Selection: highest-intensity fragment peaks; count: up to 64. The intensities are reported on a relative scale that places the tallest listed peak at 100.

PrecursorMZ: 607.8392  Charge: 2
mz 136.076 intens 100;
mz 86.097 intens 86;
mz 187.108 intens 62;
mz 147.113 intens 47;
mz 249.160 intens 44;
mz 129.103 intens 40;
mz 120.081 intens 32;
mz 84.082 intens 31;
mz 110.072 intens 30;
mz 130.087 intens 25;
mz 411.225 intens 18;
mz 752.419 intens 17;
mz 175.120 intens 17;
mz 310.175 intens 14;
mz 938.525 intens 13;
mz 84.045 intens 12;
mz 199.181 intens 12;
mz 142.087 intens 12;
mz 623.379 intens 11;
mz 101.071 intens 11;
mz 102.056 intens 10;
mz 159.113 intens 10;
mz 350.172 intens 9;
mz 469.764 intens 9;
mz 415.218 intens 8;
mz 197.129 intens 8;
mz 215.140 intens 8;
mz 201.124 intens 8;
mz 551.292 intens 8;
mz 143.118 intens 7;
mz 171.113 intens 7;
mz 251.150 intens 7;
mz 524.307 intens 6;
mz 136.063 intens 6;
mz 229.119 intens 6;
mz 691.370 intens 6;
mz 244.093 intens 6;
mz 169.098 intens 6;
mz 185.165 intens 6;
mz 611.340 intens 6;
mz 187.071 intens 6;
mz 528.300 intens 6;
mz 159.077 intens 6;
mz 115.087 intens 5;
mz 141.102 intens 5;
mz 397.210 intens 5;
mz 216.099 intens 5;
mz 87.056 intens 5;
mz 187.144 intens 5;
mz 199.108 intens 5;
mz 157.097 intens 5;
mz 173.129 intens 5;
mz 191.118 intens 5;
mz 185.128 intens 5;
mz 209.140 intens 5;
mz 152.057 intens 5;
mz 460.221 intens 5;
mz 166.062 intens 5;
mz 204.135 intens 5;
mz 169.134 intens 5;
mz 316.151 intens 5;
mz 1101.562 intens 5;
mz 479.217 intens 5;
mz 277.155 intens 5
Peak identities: y1 = 147.11, y2 = 310.18, y3 = 411.23, y4 = 524.31, y5 = 623.38, y6 = 752.42, y7 = 938.53, y7(2+) = 469.76, y8 = 1101.56, y8(2+) = 551.29, b2 = 277.16, b5 = 691.37, y1-H2O = 129.10, y1-NH3 = 130.09, a2 = 249.16, IT-CO internal = 187.14, IT-H2O internal = 197.13, EV-CO internal = 201.12, IT internal = 215.14, EV internal = 229.12, K(+58.01)E internal = 316.15, YK(+58.01) internal = 350.17, K(+58.01)EV-H2O internal = 397.21, K(+58.01)EV internal = 415.22, YK(+58.01)E internal = 479.22, K(+58.01)EVI internal = 528.30, imm E-H2O = 84.05, imm K-NH3 = 84.08, imm L/I = 86.10, imm E = 102.06, imm Y = 136.08
Peptide: LYK(+58.01)EVITYK [likely]
Observed mass: 1213.664 Da

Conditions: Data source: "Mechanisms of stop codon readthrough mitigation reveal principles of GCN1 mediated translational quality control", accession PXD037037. The study's record names Caenorhabditis elegans and Homo sapiens. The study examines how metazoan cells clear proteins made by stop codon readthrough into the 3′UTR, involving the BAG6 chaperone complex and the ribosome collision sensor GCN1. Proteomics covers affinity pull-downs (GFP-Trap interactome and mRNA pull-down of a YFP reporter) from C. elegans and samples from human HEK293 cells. The digest was prepared with trypsin. Instrument = Q Exactive HF; fragmentation = HCD.